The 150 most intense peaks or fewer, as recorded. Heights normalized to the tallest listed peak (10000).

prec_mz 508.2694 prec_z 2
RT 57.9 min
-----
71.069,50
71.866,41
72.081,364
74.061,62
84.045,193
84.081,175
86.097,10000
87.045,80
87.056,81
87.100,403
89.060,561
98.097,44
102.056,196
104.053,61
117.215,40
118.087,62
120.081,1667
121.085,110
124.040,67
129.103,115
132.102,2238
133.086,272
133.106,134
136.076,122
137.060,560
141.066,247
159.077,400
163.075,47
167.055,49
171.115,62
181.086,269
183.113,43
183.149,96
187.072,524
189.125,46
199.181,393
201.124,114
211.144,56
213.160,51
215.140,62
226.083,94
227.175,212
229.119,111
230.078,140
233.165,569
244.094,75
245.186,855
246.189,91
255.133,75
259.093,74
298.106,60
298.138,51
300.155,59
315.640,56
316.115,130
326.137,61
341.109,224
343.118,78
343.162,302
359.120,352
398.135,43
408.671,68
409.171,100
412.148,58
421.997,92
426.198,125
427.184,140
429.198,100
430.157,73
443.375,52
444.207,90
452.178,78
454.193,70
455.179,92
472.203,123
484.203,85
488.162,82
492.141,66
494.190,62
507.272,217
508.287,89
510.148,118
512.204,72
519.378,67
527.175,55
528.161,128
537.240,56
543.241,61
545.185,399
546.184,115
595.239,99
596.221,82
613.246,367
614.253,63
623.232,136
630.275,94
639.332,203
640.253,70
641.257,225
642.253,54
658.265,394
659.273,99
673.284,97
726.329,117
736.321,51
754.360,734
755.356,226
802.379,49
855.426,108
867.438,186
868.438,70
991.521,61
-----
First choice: GEENDIILL
Conf.: near certain, 99%
Alternatives: none close
Modifications: none
Chemical formula: C44H74N10O17
Precursor mass error: +0.9 ppm
Matched intensity: 62%
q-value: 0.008
Protein match: NFX1-type zinc finger-containing protein 1 (ZNFX1, Q9P2E3)
Residues: 1189-1197
Precursor neutral mass: 1014.524 Da
Residues whose order the peaks leave open: G1-E2
Assigned peaks:
| m/z | ion |
|---|---|
| 86.097 | L/I immonium |
| 132.102 | y1 |
| 245.186 | y2 |
| 187.072 | b2 |
| 87.100 | L/I immonium iso1 |
| 159.077 | a2 |
| 545.185 | b5 |
| 658.265 | b6 |
| 359.120 | int END |
| 343.162 | int NDI |
| 341.109 | int END-H2O |
| 227.175 | y2-H2O |
| 102.056 | E immonium |
| 84.045 | E-H2O immonium |
| 230.078 | int ND |
| 133.106 | y1 iso1 |
| 316.115 | b3 |
| 528.161 | b5-NH3 |
| 472.203 | int ENDI |
| 546.184 | b5 iso1 |
| 201.124 | int DI-CO |
| 229.119 | int DI |
| 659.273 | b6 iso1 |
| 226.083 | int EN-H2O |
| 630.275 | a6 |
| 246.189 | y2 iso1 |
| 488.162 | int EEND |
| 87.056 | N immonium |
| 244.094 | int EN |
| 259.093 | int EE |
| 430.157 | b4 |
| 640.253 | b6-H2O |
| 298.106 | b3-H2O |
| 412.148 | b4-H2O |
| 527.175 | b5-H2O |

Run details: Derived from Homo sapiens. Conditions of this sample: material: kidney tumour tissue; clinical group: renal cell carcinoma; extract: HLA class I immunopeptides (W6/32 immunoprecipitation); fraction: 6. No protease was added before measurement. MS instrument: Q Exactive HF.